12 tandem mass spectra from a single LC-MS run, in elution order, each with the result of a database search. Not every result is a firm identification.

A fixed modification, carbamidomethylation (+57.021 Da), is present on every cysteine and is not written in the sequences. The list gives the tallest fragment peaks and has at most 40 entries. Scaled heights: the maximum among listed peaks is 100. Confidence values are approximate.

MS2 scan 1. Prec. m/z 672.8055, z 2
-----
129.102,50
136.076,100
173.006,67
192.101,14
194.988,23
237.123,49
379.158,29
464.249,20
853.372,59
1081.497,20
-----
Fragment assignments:
  136.076 imm. Y
  853.372 y(8)
  129.102 y(1)-H2O
  237.123 a(2)
  379.158 b(3)
Likeliest peptide: YTNLSGQEGTM(+15.99)K
How sure: low, 60%
Also possible: -

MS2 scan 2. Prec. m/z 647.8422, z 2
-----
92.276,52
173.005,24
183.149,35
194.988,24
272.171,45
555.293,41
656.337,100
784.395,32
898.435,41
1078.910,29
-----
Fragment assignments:
  656.337 y(6)
  272.171 y(2)
  898.435 y(9)
  784.395 y(8)
Likeliest peptide: VSPLNGAPSAEPR
How sure: high, 90%
Also possible: -

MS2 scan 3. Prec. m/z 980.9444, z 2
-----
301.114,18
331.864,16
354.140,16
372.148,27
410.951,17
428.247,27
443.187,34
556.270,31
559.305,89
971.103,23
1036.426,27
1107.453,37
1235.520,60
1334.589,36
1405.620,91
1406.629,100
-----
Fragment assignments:
  1406.629 y(13) M+1
  1405.620 y(13)
  559.305 y(5)
  1235.520 y(11)
  1107.453 y(10)
  1334.589 y(12)
  443.187 b(6)
  556.270 b(7)
  372.148 b(5)
  1036.426 y(9)
  301.114 internal AGGD
  354.140 b(5)-H2O
Likeliest peptide: AAGGDAIAVQADCSDPDSIK
How sure: high, 90%
Also possible: -

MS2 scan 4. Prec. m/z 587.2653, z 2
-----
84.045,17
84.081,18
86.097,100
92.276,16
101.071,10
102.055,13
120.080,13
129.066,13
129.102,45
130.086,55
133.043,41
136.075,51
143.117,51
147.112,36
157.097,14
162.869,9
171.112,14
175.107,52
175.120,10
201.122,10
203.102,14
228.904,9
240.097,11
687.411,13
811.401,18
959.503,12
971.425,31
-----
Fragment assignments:
  130.086 y(1)-NH3
  175.107 a(2)
  129.102 y(1)-H2O
  133.043 imm. C(cam)
  147.112 y(1)
  971.425 y(8)
  811.401 y(7)
  84.081 imm. K-NH3
  84.045 imm. E-H2O
  203.102 b(2)
  120.080 imm. F
  102.055 imm. E
Likeliest peptide: TTCTGVEMFK
How sure: high, 90%
Also possible: -

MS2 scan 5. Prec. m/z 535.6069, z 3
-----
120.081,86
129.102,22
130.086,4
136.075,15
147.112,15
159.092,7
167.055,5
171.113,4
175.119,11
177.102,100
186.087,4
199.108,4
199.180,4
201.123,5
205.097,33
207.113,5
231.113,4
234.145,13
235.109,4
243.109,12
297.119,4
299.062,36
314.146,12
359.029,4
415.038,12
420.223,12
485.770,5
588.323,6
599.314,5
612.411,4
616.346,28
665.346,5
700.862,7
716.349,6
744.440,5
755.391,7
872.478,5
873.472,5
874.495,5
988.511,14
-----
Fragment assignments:
  177.102 a(2)
  120.081 imm. F
  205.097 b(2)
  616.346 y(5)
  129.102 y(1)-H2O
  147.112 y(1)
  988.511 y(8)
  234.145 y(2)
  314.146 internal ANQ
  420.223 y(3)
  243.109 internal NQ
  700.862 y(12)²⁺
  159.092 imm. W
  744.440 y(6)
  599.314 y(5)-NH3
  665.346 y(11)²⁺
  186.087 internal AN
  130.086 y(1)-NH3
Likeliest peptide: GFANQVDEKPVWSK
How sure: very high, 99%
Also possible: -

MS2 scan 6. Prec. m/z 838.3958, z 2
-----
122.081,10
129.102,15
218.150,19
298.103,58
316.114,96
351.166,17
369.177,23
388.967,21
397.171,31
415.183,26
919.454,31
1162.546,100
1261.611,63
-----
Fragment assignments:
  1162.546 y(10)
  316.114 b(3)
  1261.611 y(11)
  298.103 b(3)-H2O
  397.171 b(4)-H2O
  919.454 y(8)
  415.183 b(4)
  218.150 y(2)
  129.102 y(1)-H2O
Likeliest peptide: EGEVVDQACDELIAK
How sure: high, 90%
Also possible: -

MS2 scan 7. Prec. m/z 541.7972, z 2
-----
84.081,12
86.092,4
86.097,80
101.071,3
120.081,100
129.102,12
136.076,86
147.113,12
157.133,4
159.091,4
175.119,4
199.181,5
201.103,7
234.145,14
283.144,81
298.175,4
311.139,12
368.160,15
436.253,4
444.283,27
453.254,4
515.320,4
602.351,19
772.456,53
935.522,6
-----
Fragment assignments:
  120.081 imm. F
  136.076 imm. Y
  283.144 a(2)
  86.097 imm. L/I
  772.456 y(8)
  444.283 y(4)
  602.351 y(6)
  368.160 b(3)
  234.145 y(2)
  129.102 y(1)-H2O
  84.081 imm. K-NH3
  147.113 y(1)
  311.139 b(2)
  935.522 y(9)
  515.320 y(5)
  298.175 internal PLS
Likeliest peptide: FYGLSAPLSK
How sure: very high, 99%
Also possible: -

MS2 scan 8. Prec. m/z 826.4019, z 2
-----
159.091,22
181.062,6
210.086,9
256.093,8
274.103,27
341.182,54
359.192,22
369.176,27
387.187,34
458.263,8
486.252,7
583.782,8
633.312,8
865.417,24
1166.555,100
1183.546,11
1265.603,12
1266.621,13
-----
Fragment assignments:
  1166.555 y(10)
  387.187 b(4)
  369.176 b(4)-H2O
  274.103 b(3)
  359.192 a(4)
  1265.603 y(11)
  633.312 y(11)²⁺
  583.782 y(10)²⁺
  458.263 y(4)-NH3
  256.093 b(3)-H2O
  486.252 b(5)
Likeliest peptide: ESGIVPDCAFTSLQK
How sure: low, 60%
Also possible: -

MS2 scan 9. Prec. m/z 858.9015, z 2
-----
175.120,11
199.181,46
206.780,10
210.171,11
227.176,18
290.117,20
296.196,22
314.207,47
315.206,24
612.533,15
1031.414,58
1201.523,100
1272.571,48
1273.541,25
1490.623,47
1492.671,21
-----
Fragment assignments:
  1201.523 y(10)
  1031.414 y(8)
  1272.571 y(11)
  314.207 b(3)
  1490.623 y(13)
  199.181 a(2)
  296.196 b(3)-H2O
  290.117 internal SMA
  227.176 b(2)
  175.120 y(1)
Likeliest peptide: LLSMAGIEDCYTSTR
How sure: high, 90%
Also possible: -

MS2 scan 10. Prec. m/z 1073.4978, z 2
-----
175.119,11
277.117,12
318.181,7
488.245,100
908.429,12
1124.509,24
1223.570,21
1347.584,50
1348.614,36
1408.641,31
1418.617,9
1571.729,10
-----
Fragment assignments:
  488.245 y(4)
  1408.641 y(12)
  1124.509 y(9)
  1223.570 y(10)
  277.117 internal FE
  908.429 y(7)
  175.119 y(1)
  318.181 b(3)
Likeliest peptide: GLFEQYGQVTDCFLPTDR
How sure: high, 90%
Also possible: -

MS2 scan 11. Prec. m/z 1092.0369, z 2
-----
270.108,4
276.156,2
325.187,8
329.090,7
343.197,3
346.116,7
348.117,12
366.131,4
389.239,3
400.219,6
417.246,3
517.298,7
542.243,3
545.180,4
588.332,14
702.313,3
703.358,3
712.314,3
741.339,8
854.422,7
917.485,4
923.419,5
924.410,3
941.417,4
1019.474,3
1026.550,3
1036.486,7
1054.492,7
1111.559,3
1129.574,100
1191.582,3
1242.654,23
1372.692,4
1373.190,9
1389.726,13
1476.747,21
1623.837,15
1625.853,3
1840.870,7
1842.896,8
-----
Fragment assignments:
  1129.574 y(10)
  1242.654 y(11)
  1476.747 y(13)
  1623.837 y(14)
  588.332 y(5)
  1389.726 y(12)
  325.187 b(3)-H2O
  1036.486 b(9)-H2O
  1054.492 b(9)
  1840.870 y(16)
  346.116 internal QGC
  517.298 y(4)
  400.219 b(4)
  923.419 b(8)-H2O
  917.485 y(8)
  1372.692 y(12)-NH3
  941.417 b(8)
  1111.559 y(10)-H2O
  703.358 y(6)
  542.243 b(5)-H2O
  389.239 y(3)
  343.197 b(3)
  276.156 y(2)
Likeliest peptide: LTQGCFSFLPDLTDAQIEK
How sure: very high, 99%
Also possible: -

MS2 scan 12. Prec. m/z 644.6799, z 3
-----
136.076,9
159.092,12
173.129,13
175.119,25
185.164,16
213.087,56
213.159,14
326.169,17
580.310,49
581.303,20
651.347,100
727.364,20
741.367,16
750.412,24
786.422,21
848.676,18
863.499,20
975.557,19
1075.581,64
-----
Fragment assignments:
  651.347 y(5)
  1075.581 y(9)
  213.087 internal PD
  580.310 y(4)
  175.119 y(1)
  750.412 y(6)
  786.422 b(8)
  863.499 y(7)
  326.169 internal PDL
  185.164 a(2)
  213.159 b(2)
  136.076 imm. Y
Likeliest peptide: VISNMGALAPDLVAYLER
How sure: high, 90%
Also possible: -

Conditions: The study asks how marine diatoms respond at the proteome level to scarce zinc and cobalt, and identifies two Zn/Co responsive proteins (ZCRP-A and ZCRP-B). In this dataset, Thalassiosira pseudonana cultures grown with added zinc (no cobalt) or with a range of added cobalt (no zinc) were analysed by label-free global proteomics. Recorded for this sample: organism: Thalassiosira pseudonana; strain: CCMP1335; material: whole cells; treatment: zinc added (no cobalt); time: log phase; medium: EDTA-buffered trace metal seawater medium. Enzyme used for proteolysis: trypsin. The peptides were measured on Q Exactive.